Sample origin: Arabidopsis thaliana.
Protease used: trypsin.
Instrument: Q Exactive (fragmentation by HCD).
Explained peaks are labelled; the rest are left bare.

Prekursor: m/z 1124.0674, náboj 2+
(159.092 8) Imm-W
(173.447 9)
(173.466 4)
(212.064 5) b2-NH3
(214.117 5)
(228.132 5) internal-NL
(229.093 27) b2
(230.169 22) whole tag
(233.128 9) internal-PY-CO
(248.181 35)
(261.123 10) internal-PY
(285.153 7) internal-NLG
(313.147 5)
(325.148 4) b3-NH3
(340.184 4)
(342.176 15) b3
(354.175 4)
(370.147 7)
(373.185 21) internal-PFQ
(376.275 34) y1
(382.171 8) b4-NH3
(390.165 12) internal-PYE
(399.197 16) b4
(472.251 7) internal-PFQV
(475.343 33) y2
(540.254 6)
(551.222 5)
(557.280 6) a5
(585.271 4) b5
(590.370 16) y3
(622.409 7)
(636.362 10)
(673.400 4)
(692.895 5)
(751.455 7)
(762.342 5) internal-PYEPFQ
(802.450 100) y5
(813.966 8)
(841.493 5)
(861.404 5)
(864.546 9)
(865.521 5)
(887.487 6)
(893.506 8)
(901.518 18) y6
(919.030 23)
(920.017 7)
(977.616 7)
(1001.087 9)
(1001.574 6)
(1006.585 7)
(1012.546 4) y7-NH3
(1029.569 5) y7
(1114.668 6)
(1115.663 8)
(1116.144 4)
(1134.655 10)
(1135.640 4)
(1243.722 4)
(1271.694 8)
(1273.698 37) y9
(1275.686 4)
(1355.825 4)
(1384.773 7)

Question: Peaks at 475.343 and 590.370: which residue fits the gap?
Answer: The two peaks differ by 115.027; this matches aspartate (D), residue mass 115.027.

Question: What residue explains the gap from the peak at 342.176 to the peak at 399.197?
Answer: The residue matching the gap of 57.021 is glycine (G), residue mass 57.021.

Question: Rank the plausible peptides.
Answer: NNLGWPYEPFQVPDDVK(tmt) 0.99